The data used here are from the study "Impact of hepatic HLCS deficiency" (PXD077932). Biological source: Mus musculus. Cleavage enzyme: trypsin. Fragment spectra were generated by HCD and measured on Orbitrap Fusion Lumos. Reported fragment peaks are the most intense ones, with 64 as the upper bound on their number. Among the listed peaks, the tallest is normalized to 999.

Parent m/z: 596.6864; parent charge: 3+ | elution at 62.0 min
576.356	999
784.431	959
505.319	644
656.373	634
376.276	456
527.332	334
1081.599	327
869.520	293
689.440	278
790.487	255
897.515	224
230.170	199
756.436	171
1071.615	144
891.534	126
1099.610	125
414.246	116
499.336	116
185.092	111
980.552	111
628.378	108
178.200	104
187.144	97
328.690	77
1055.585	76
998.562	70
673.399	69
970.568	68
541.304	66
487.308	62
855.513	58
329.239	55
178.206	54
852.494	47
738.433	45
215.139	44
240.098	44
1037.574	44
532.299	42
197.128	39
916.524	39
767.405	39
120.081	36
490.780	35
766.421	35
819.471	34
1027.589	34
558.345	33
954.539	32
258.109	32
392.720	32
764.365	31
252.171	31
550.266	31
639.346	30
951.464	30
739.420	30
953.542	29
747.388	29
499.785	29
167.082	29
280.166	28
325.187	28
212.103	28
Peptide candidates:
#1 RGLSIEQLTTLAEK[TMT6plex]: 99%
PTMs: a TMT 6/10/11-plex tag on K14 | Chemical formula: C75[13C]4H139N20[15N]O25 | Monoisotopic mass: 1787.0356 Da | Precursor error: +1.0 ppm | Cleavages seen: 10 of 13 | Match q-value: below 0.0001 | Organism: Mus musculus | Residues the ladder does not order: R1-S4
What each peak is:
187.14: internal LT-CO
197.13: internal LT-H2O
215.14: internal LT
230.17: tag ion
240.10: internal EQ-H2O
258.11: internal EQ
280.17: y3-NH3(2+)
328.69: b6(2+)
376.28: y1
392.72: b7(2+)
414.25: b4
487.31: y2-H2O
490.78: b9-H2O(2+)
499.34: a5
499.79: b9(2+)
505.32: y2
527.33: b5
541.30: b10-H2O(2+)
558.35: y3-H2O
576.36: y3
628.38: a6
639.35: b6-NH3
656.37: b6
689.44: y4
756.44: a7
766.42: b7-H2O
767.41: b7-NH3
784.43: b7
790.49: y5
869.52: a8
891.53: y6
897.52: b8
970.57: a9
980.55: b9-H2O
998.56: b9
1071.62: a10
1081.60: b10-H2O
1099.61: b10